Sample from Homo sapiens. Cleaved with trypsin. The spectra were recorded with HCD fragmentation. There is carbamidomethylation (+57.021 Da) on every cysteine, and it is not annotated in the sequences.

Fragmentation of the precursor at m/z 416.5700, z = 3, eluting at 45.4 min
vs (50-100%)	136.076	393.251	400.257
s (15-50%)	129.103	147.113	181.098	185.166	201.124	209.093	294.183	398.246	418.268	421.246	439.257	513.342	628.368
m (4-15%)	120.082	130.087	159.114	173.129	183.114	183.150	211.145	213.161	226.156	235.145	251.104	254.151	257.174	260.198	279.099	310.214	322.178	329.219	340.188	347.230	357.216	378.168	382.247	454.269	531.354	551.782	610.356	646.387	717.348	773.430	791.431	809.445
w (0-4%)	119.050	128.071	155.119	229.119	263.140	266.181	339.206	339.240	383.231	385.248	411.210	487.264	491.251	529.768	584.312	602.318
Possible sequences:
* EPLVYDLASLK | 99%
Chemical formula: C58H94N12O18 | Calculated mass: 1246.6809 Da | Intensity explained: 72% | Backbone bonds with an ion: 8 of 10 | Source protein: E3 ubiquitin-protein ligase RNF25 (RNF25, Q96BH1) | Protein positions: 203-213 | Precursor neutral mass: 1246.688 Da | Stretches of unproven order: E1-L3
Peak assignments: y1-H2O (129.103), y1-NH3 (130.087), imm(Y) (136.076), y1 (147.113), PL-CO internal (183.150), LV-CO internal (185.166), y4-NH3^2 (201.124), b2-H2O (209.093), PL internal (211.145), LV internal (213.161), DL internal (229.119), VY-CO internal (235.145), YD-CO internal (251.104), y5-H2O^2 (257.174), y2 (260.198), VY internal (263.140), y5^2 (266.181), YD internal (279.099), PLV internal (310.214), b3-H2O (322.178), y3-H2O (329.219), b3 (340.188), y3 (347.230), VYD internal (378.168), LASL internal (385.248), y4-H2O (400.257), y4 (418.268), b4-H2O (421.246), b4 (439.257), LVYD internal (491.251), y5-H2O (513.342), y5 (531.354), b5-H2O (584.312), b5 (602.318), y6-H2O (628.368), y6 (646.387), b6 (717.348), y7-H2O (791.431), y7 (809.445)